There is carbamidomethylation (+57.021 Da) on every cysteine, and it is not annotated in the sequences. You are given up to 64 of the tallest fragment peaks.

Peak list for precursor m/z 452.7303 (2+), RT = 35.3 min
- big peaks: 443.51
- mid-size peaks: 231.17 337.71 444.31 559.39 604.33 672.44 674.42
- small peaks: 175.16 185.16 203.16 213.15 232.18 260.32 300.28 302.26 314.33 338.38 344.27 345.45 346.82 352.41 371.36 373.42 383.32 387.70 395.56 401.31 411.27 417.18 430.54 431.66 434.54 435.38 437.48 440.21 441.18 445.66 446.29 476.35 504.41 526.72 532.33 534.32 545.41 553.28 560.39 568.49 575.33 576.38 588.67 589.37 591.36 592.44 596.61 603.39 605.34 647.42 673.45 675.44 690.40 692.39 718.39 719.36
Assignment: DPTGYPVR (confidence 95%)
Mods: none | Elemental formula: C40H61N11O13 | Error: +1.1 ppm | Bonds covered: 5 of 7 | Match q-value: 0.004 | Residues the ladder does not order: G4-Y5, P6-V7
Identified fragments:
y1: 175.16
a2: 185.16
b2: 213.15
y6-H2O^2: 337.71
y3: 371.36
y7^2: 395.56
parent-H2O^2: 443.51
y4 or b5: 534.32
y5: 591.36
y5 iso1: 592.44
y6-H2O: 674.42
y6: 692.39

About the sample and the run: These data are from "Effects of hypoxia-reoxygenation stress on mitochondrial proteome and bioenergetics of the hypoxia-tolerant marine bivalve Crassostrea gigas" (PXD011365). Organism of origin: Magallana gigas. The sample: material: gill mitochondria; extract: phosphoprotein-enriched mitochondrial proteins. Enzyme used for proteolysis: trypsin. Ion dissociation was performed by CID. Fragment masses are of low resolution, good to about 0.5 m/z.